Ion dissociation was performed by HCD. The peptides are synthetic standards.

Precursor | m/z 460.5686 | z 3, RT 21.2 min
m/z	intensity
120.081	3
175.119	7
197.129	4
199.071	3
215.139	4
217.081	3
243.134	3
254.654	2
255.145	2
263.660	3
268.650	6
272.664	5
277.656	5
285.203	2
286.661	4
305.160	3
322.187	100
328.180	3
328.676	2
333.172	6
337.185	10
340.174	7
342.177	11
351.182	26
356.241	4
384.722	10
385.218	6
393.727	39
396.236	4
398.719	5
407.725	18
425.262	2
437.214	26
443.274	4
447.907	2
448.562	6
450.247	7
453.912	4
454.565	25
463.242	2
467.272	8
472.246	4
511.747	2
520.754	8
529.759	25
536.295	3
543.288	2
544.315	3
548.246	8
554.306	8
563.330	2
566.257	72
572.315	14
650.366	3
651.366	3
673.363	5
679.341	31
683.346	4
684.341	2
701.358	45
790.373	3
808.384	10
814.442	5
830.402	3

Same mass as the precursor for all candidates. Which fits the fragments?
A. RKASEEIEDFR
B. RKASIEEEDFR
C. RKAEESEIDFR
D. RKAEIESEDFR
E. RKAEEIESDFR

Choose A, RKASEEIEDFR. Series b and y, matched ions: 19 for A, 12 for B, 13 for C, 11 for D and 8 for E.

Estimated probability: 0.99
Peak assignments: F immonium = 120.081 | y1 = 175.119 | int. SE-H2O = 199.071 | int. EI-CO = 215.139 | int. SE = 217.081 | int. EI = 243.134 | b5-H2O²⁺ = 277.656 | b2 = 285.203 | b5²⁺ = 286.661 | y2-NH3 = 305.160 | y2 = 322.187 | y5²⁺ = 340.174 | b6-H2O²⁺ = 342.177 | b6²⁺ = 351.182 | b3 = 356.241 | b7-H2O²⁺ = 398.719 | b7²⁺ = 407.725 | b4-H2O = 425.262 | y3 = 437.214 | b4 = 443.274 | prec-H2O³⁺ = 454.565 | b8-H2O²⁺ = 463.242 | b8²⁺ = 472.246 | b9-H2O²⁺ = 520.754 | b9²⁺ = 529.759 | y9²⁺ = 548.246 | b5-H2O = 554.306 | y4 = 566.257 | b5 = 572.315 | a6 = 673.363 | y5 = 679.341 | b6-H2O = 683.346 | b6 = 701.358 | y6-H2O = 790.373 | y6 = 808.384 | b7 = 814.442